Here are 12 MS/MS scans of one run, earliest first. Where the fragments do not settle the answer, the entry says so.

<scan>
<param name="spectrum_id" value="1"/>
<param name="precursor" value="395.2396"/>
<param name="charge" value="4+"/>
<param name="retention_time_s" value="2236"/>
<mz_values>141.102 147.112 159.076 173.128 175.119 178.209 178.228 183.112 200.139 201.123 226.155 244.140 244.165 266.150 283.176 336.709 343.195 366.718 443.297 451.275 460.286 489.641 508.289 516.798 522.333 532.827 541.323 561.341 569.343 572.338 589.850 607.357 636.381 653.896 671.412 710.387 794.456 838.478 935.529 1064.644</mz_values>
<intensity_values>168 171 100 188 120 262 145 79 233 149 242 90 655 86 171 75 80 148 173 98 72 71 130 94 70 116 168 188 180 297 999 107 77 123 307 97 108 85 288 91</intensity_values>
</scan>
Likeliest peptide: LSAKPPAK[+114.0429]VEAKPK
Match probability: 75%
Lower-ranked matches: LSAK[+114.0429]PPAKVEAKPK (prob. 25%)
Peak assignments (best match): y1 = 147.112, y2 = 244.165, y4 = 443.297, y5 = 572.338, y6 = 671.412, y9^2+ = 541.323, y10^2+ = 589.850, y11^2+ = 653.896, b2 = 201.123, y2-H2O = 226.155, b2-H2O = 183.112, a2 = 173.128, internal-SA = 159.076, internal-AK = 200.139, internal-PPA = 266.150, internal-PPAK[+114.0429] = 508.289, internal-PPAK[+114.0429]V = 607.357, internal-PAK[+114.0429]VEA = 710.387

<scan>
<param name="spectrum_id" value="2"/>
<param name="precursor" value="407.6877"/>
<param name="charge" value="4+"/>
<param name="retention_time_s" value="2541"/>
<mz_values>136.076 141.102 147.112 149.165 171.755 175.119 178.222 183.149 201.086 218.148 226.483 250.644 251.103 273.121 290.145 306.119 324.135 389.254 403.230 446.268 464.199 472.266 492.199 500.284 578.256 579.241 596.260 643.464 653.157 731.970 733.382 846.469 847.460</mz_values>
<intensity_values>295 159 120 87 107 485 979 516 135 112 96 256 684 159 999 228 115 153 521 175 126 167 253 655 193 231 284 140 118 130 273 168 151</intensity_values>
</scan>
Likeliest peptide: EGHWSK[+114.0429]EC[+57.0215]PIDR
Match probability: 90%
Lower-ranked matches: nothing close
Peak assignments: y1 = 175.119, y2 = 290.145, y3 = 403.230, y4 = 500.284, y4^2+ = 250.644, b3 = 324.135, y2-NH3 = 273.121, b3-H2O = 306.119, b4-H2O = 492.199

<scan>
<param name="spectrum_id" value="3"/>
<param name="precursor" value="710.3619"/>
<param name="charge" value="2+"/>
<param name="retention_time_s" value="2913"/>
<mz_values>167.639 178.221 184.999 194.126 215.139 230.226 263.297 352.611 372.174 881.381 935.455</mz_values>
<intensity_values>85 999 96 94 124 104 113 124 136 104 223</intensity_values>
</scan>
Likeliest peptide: LEELTMDGAK[+114.0429]AK
Match probability: 50%
Lower-ranked matches: LEELTMDGAKAK[+114.0429] (prob. 5%)
Peak assignments (best match): y8 = 935.455, b3 = 372.174, a2 = 215.139

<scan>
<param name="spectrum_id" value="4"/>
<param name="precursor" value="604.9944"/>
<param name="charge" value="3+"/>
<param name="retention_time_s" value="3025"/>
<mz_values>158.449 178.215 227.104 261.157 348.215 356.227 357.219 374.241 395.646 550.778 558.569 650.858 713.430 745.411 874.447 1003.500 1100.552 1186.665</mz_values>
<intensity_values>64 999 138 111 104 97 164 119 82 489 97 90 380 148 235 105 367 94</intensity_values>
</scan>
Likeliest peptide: KGAK[+114.0429]LTPEEEEILNK
Match probability: 50%
Lower-ranked matches: K[+114.0429]GAKLTPEEEEILNK (prob. 40%)
Peak assignments (best match): y2 = 261.157, y3 = 374.241, y6 = 745.411, y7 = 874.447, y8 = 1003.500, y9 = 1100.552, y9^2+ = 550.778, b6 = 713.430, b6^2+ = 357.219, b6-H2O^2+ = 348.215, internal-PE = 227.104

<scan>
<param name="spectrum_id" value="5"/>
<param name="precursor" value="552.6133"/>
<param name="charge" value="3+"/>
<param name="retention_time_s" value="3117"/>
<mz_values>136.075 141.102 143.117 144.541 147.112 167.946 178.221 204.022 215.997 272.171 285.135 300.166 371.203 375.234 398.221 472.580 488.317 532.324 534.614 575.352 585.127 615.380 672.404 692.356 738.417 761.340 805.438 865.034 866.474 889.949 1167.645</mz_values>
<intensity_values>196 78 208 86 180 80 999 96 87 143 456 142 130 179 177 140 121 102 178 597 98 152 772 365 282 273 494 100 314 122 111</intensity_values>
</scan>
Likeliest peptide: ESETTK[+114.0429]GAYSLSIR
Match probability: 90%
Lower-ranked matches: nothing close
Peak assignments: y3 = 375.234, y4 = 488.317, y5 = 575.352, y6 = 738.417, y8 = 866.474, internal-K[+114.0429]GA = 371.203, imm Y = 136.075

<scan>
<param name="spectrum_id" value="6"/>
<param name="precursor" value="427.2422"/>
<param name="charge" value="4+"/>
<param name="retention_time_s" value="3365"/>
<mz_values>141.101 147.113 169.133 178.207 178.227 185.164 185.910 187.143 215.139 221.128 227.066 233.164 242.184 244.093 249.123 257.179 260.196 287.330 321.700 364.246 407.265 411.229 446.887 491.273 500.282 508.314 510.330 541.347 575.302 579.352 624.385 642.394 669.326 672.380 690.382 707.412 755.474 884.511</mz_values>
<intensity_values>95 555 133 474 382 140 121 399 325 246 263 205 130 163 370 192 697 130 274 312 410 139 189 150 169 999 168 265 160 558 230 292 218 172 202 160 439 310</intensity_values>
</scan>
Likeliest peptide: KGK[+114.0429]LTLEDQATFIK
Match probability: 70%
Lower-ranked matches: K[+114.0429]GKLTLEDQATFIK (prob. 25%)
Peak assignments (best match): y1 = 147.113, y2 = 260.196, y3 = 407.265, y4 = 508.314, y5 = 579.352, y6 = 707.412, b4 = 541.347, b5 = 642.394, b5^2+ = 321.700, b6 = 755.474, b7 = 884.511, b8^2+ = 500.282, y2-H2O = 242.184, y6-NH3 = 690.382, b3-NH3 = 411.229, b5-H2O = 624.385, b8-H2O^2+ = 491.273, internal-LT-CO = 187.143, internal-LT = 215.139, internal-TF-CO = 221.128, internal-DQ = 244.093, internal-TF = 249.123

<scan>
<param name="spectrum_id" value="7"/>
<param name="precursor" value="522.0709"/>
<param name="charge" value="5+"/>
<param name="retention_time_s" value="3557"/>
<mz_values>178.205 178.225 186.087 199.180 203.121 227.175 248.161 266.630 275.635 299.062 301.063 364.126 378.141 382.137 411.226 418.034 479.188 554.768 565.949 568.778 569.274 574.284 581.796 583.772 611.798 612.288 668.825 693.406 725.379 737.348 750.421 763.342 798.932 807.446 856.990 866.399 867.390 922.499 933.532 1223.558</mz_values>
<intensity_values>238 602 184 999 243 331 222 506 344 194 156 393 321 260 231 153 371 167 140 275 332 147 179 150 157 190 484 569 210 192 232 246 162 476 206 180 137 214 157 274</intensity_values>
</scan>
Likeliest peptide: EHDPVGQMVNNPK[+114.0429]IHLAQSLHK
Match probability: 85%
Lower-ranked matches: EHDPVGQMVNNPKIHLAQSLHK[+114.0429] (prob. 5%)
Peak assignments (best match): y8 = 933.532, y11^2+ = 693.406, y12^2+ = 750.421, y13^2+ = 807.446, y14^2+ = 856.990, y15^2+ = 922.499, b3 = 382.137, b4 = 479.188, b7 = 763.342, y13-NH3^2+ = 798.932, b3-H2O = 364.126

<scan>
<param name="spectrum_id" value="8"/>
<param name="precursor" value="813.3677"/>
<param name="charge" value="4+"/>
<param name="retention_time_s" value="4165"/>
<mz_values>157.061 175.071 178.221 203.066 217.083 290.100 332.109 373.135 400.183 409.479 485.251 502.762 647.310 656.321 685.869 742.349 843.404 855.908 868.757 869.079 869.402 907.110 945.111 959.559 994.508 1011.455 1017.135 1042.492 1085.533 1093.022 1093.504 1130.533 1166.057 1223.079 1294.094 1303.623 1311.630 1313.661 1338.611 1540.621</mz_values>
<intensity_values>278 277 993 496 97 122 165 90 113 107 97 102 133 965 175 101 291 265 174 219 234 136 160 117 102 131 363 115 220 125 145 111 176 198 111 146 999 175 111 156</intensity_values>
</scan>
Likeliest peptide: SDSEDIC[+57.0215]LFTKDEPNSTPEK[+114.0429]TEQFYR
Match probability: 90%
Lower-ranked matches: nothing close
Peak assignments: y3 = 485.251, y5 = 742.349, y6 = 843.404, y7 = 1085.533, y9 = 1311.630, y9^2+ = 656.321, y13^2+ = 855.908, y18^2+ = 1166.057, y20^3+ = 868.757, b2 = 203.066, b3 = 290.100, b13 = 1540.621, y9-H2O^2+ = 647.310, y20-NH3^2+ = 1294.094, a2 = 175.071, internal-SE = 217.083, internal-DSE = 332.109, internal-PNST = 400.183

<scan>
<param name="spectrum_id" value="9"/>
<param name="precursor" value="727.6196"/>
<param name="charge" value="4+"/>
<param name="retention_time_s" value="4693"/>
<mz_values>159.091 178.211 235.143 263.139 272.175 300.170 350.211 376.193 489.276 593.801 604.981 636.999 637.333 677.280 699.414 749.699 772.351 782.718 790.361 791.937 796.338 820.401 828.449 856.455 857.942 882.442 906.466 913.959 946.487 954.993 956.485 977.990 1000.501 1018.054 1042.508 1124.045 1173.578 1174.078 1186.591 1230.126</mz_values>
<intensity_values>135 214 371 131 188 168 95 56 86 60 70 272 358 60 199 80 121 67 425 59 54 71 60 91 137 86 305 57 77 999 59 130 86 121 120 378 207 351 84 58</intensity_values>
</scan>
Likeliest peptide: YVWLVYEQDRPLK[+114.0429]C[+57.0215]DEPILSNR
Match probability: 99%
Lower-ranked matches: nothing close
Peak assignments: y3 = 376.193, y4 = 489.276, y6 = 699.414, y6^2+ = 350.211, y7 = 828.449, y13^2+ = 856.455, y14^2+ = 913.959, y15^2+ = 977.990, y16^2+ = 1042.508, y17^2+ = 1124.045, y17^3+ = 749.699, y18^2+ = 1173.578, y18^3+ = 782.718, y19^2+ = 1230.126, y20^3+ = 882.442, b2 = 263.139, a2 = 235.143, imm W = 159.091, y18^2+ 13C = 1174.078

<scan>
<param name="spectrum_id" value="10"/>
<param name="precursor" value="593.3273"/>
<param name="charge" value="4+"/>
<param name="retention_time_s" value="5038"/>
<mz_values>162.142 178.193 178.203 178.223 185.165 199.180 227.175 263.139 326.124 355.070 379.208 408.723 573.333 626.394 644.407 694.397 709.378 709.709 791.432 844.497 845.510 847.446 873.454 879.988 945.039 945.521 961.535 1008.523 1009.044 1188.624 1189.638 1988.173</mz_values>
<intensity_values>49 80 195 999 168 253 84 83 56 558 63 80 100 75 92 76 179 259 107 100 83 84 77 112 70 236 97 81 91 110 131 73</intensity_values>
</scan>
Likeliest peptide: LLQQEEEIK[+114.0429]SLTAEIDRLK
Match probability: 90%
Lower-ranked matches: nothing close
Peak assignments: y5 = 644.407, y7 = 844.497, y8 = 945.521, y10^2+ = 573.333, y11^2+ = 694.397, y14^2+ = 879.988, y16^2+ = 1008.523, b2 = 227.175, y5-H2O = 626.394, a2 = 199.180

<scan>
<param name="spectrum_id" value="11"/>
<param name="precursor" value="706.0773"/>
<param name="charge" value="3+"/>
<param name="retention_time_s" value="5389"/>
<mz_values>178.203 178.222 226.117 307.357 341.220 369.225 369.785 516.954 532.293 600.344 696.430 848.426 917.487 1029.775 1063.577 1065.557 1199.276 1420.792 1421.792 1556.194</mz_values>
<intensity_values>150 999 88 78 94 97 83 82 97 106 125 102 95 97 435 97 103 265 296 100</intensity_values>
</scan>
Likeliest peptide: VGIALK[+114.0429]PFLPQLQTTFTK
Match probability: 60%
Lower-ranked matches: nothing close
Peak assignments: y9 = 1063.577, y9^2+ = 532.293, y12 = 1420.792, b4 = 341.220, b6 = 696.430, y12 13C = 1421.792

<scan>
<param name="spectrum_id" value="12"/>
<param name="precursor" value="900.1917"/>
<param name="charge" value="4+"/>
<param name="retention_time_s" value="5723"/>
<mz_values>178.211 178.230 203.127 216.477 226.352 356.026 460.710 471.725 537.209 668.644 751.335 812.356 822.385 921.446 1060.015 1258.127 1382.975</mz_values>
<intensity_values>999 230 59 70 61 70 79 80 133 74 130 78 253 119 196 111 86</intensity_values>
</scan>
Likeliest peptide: ISIFNEHK[+114.0429]SYVQGVTWDPLGQYVATLSC[+57.0215]DR
Match probability: 60%
Lower-ranked matches: nothing close
Peak assignments: y4 = 537.209, y6 = 751.335, y7 = 822.385, y8 = 921.446, b17^2+ = 1060.015

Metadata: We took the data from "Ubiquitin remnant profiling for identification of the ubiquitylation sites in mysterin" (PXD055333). Sample: Homo sapiens. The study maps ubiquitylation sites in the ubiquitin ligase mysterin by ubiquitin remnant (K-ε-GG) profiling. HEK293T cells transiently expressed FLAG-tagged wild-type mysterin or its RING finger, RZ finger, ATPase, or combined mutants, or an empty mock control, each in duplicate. Sample conditions: strain: HEK293T; material: cells; extract: K-ε-GG ubiquitin remnant peptide enrichment. The protease used was trypsin. Acquisition: HCD on Orbitrap Fusion Lumos.